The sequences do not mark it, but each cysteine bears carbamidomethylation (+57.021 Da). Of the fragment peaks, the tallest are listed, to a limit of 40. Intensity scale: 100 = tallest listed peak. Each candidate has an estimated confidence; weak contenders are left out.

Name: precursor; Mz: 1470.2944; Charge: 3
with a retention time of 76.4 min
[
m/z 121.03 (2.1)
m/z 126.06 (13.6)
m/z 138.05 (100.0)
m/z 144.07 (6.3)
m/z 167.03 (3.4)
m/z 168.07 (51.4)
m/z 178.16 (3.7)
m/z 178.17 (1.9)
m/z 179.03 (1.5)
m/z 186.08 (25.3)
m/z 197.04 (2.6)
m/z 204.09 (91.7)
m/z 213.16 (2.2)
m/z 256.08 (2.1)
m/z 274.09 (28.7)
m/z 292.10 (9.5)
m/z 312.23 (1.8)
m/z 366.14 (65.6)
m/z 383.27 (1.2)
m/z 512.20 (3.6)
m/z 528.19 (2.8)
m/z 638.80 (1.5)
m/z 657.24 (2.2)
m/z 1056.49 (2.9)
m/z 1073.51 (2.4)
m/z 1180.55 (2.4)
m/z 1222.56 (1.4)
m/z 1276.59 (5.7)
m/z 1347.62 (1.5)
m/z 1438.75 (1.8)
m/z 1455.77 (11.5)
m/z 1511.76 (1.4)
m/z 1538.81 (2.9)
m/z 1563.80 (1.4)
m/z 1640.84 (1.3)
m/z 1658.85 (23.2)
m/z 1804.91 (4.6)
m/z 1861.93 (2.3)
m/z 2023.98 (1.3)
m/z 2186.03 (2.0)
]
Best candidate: VLVAPPSEEANTTK plus an N-glycan near 2953 Da; its composition is open (0.90)
Assignments: 138.05 (HexNAc fragment oxonium), 144.07 (HexNAc fragment oxonium), 168.07 (HexNAc-2H2O oxonium), 186.08 (HexNAc-H2O oxonium), 204.09 (HexNAc oxonium), 213.16 (b2), 312.23 (b3), 366.14 (HexHexNAc oxonium), 383.27 (b4), 512.20 (HexHexNAcFuc oxonium), 528.19 (Hex2HexNAc oxonium), 1056.49 (y10-NH3), 1073.51 (y10), 1455.77 (Y0), 1658.85 (Y1), 1804.91 (Y1+Fuc), 1861.93 (Y2), 2023.98 (Y3), 2186.03 (Y4)

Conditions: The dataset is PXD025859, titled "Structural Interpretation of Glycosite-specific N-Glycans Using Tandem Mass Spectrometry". Conditions of this sample: organism: Mus musculus; material: brain; treatment: untreated; extract: C18 desalting, MAX then HILIC glycopeptide enrichment. For digestion, trypsin was used. Which instrument and fragmentation? Orbitrap Fusion Lumos and HCD.